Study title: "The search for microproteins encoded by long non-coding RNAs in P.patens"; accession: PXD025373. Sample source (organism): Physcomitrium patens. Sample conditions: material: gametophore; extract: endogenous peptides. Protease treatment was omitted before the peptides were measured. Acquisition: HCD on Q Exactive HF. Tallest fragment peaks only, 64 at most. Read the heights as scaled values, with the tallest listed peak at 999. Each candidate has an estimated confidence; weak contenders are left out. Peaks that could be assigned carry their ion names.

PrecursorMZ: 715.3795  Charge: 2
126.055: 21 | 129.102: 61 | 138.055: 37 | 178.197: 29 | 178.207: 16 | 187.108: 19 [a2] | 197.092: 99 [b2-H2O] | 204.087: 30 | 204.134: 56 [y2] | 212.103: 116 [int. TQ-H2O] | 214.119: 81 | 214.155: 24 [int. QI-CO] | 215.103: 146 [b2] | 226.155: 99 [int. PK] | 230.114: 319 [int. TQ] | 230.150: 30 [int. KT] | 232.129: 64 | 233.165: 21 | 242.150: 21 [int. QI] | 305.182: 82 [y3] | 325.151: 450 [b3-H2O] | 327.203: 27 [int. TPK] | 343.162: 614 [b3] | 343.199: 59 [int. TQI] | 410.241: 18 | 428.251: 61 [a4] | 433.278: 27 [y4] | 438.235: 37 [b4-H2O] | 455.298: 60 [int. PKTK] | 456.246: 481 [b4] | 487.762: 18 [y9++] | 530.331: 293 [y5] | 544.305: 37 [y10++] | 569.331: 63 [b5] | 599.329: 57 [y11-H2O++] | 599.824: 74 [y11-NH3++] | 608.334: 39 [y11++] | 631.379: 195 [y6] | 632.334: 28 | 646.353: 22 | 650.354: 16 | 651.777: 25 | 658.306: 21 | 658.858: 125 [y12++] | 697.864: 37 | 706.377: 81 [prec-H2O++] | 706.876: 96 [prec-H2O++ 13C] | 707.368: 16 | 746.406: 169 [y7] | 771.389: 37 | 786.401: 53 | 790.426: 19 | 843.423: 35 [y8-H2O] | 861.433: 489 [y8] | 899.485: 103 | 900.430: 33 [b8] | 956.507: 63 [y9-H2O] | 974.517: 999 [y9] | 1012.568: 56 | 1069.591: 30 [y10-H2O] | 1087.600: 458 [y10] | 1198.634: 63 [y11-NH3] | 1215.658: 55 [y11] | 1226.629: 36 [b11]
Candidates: {"[+42.0106]-ATQIIDDTPKTKG": "very high"}
PTMs: acetylation on the N-terminus; Explained intensity: 89%; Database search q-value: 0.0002; Protein match: Photosystem II reaction center protein H (psbH, Q6YXN1); Location: 2-14; Neutral mass: 1428.744 Da; Residues the ladder does not order: K12-G13